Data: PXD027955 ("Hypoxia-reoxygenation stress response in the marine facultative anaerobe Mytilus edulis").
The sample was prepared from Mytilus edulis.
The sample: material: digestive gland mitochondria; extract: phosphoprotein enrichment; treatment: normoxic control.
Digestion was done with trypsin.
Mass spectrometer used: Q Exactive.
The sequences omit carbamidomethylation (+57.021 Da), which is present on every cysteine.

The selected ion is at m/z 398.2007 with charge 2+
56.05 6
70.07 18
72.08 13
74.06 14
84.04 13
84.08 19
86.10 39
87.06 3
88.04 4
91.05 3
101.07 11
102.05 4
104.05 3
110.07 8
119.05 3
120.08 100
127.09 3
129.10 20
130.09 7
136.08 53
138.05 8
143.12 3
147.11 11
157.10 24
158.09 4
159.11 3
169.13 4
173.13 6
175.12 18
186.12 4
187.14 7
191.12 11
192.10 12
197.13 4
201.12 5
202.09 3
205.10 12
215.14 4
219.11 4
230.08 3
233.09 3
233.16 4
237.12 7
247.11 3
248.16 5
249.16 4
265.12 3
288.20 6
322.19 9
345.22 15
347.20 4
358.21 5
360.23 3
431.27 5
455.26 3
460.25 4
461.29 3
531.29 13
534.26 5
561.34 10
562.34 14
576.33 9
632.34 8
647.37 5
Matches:
#1 YTADGLR - 90%
Backbone bonds with an ion: 6 of 6
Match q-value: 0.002
Observed mass: 794.387 Da
Residues whose order the peaks leave open: none
Explained peaks:
56.05 6 n/a
70.07 18 n/a
72.08 13 n/a
74.06 14 T immonium
84.04 13 n/a
84.08 19 n/a
86.10 39 L/I immonium
87.06 3 n/a
88.04 4 D immonium
91.05 3 n/a
101.07 11 n/a
102.05 4 n/a
104.05 3 n/a
110.07 8 n/a
119.05 3 n/a
120.08 100 n/a
127.09 3 n/a
129.10 20 n/a
130.09 7 n/a
136.08 53 Y immonium
138.05 8 n/a
143.12 3 n/a
147.11 11 n/a
157.10 24 n/a
158.09 4 y1-NH3
159.11 3 n/a
169.13 4 n/a
173.13 6 n/a
175.12 18 y1
186.12 4 n/a
187.14 7 n/a
191.12 11 n/a
192.10 12 n/a
197.13 4 n/a
201.12 5 n/a
202.09 3 n/a
205.10 12 n/a
215.14 4 n/a
219.11 4 n/a
230.08 3 n/a
233.09 3 n/a
233.16 4 n/a
237.12 7 a2
247.11 3 b2-H2O
248.16 5 n/a
249.16 4 n/a
265.12 3 b2
288.20 6 y2
322.19 9 n/a
345.22 15 y3
347.20 4 n/a
358.21 5 n/a
360.23 3 n/a
431.27 5 n/a
455.26 3 n/a
460.25 4 y4
461.29 3 n/a
531.29 13 y5
534.26 5 n/a
561.34 10 n/a
562.34 14 n/a
576.33 9 n/a
632.34 8 y6
647.37 5 n/a